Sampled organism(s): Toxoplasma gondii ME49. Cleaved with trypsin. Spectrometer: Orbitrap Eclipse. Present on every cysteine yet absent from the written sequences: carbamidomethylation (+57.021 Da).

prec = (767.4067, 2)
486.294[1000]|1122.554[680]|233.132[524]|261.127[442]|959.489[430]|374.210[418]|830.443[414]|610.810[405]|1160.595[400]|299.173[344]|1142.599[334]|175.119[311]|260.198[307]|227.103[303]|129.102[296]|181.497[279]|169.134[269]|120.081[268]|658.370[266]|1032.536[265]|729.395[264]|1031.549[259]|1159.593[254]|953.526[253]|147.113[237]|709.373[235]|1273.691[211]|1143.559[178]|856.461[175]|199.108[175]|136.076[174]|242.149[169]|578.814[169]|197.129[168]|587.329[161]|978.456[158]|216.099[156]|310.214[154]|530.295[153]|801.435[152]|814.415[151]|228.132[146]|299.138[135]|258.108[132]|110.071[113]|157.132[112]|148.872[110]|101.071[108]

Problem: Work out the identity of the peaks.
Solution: 175.119 [y(1)], 530.295 [y(4)], 587.329 [y(5)], 658.370 [y(6)], 729.395 [y(7)], 830.443 [y(8)], 959.489 [y(9)], 1122.554 [y(10)], 299.173 [b(3)], 157.132 [a(2)], 101.071 [imm(Q)], 136.076 [imm(Y)]

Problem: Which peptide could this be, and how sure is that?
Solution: ALNLYETAAGNLQR
Confidence: 99%